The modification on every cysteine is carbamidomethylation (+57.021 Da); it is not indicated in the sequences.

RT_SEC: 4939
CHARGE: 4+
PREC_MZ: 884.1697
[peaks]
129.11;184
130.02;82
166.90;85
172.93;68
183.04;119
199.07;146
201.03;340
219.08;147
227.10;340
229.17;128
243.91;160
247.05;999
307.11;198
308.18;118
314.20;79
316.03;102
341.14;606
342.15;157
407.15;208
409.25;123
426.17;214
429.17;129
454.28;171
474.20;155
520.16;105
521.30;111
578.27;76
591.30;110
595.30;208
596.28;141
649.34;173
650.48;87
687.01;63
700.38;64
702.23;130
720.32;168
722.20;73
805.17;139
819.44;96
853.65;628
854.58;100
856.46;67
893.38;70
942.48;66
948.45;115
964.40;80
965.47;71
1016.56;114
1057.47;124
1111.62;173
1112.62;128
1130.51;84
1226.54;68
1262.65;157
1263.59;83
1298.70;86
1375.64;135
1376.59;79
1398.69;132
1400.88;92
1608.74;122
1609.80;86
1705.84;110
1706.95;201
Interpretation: not identified
Measured neutral mass: 3532.650 Da

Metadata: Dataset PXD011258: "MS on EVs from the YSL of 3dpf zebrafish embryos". The sample derives from Danio rerio. Embryos dissociated with collagenase I; exosomes isolated from supernatant by ultracentrifugation; GFP-trap enrichment; nanoLC C18 100 min gradient on Orbitrap Fusion, HCD with ion trap MS2. Proteolysis: trypsin. For these measurements the instrument was LTQ Orbitrap and fragmentation was done by HCD. Fragments were measured at unit resolution, so match them within 0.5 m/z.